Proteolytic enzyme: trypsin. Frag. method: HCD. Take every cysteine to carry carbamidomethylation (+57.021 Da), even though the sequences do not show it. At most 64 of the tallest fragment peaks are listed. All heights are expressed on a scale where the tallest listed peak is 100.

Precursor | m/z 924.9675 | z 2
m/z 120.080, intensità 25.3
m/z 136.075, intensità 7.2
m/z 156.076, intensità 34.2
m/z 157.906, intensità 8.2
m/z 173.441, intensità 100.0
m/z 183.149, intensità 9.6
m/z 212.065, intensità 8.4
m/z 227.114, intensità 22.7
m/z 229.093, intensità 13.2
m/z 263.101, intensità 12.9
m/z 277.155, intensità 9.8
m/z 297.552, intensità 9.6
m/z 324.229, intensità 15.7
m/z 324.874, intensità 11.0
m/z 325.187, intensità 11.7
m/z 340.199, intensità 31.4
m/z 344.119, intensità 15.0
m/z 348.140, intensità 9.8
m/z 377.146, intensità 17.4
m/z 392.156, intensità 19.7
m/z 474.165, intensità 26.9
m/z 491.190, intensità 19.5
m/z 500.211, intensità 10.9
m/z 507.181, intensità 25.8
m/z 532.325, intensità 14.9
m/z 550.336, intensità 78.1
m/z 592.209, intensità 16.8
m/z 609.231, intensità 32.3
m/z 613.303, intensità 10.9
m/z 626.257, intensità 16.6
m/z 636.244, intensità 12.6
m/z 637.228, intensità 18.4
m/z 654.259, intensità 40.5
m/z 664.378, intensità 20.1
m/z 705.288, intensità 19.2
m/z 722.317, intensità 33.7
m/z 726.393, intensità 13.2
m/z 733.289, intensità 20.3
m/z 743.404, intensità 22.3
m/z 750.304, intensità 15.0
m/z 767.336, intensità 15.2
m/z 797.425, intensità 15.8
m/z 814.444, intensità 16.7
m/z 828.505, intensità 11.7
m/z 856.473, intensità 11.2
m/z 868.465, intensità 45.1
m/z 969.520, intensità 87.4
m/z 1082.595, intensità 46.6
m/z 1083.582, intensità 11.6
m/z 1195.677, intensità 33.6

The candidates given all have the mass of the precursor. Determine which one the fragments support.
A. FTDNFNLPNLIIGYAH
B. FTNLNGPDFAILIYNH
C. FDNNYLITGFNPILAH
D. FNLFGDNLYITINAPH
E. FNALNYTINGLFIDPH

FDNNYLITGFNPILAH, choice C. Count of matched b and y ions: 3 for A, 1 for B, 14 for C, 1 for D and 1 for E.

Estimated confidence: 99%
Peak assignments: 156.076 = y1; 227.114 = y2; 340.199 = y3; 550.336 = y5; 664.378 = y6; 868.465 = y8; 969.520 = y9; 1082.595 = y10; 1195.677 = y11; 263.101 = b2; 377.146 = b3; 491.190 = b4; 654.259 = b5; 767.336 = b6; 474.165 = b4-NH3; 636.244 = b5-H2O; 637.228 = b5-NH3; 750.304 = b6-NH3; 626.257 = a5; 229.093 = internal NN; 277.155 = internal YL; 324.229 = internal PIL; 325.187 = internal NPI; 344.119 = internal DNN; 392.156 = internal NNY; 507.181 = internal DNNY; 120.080 = immonium F; 136.075 = immonium Y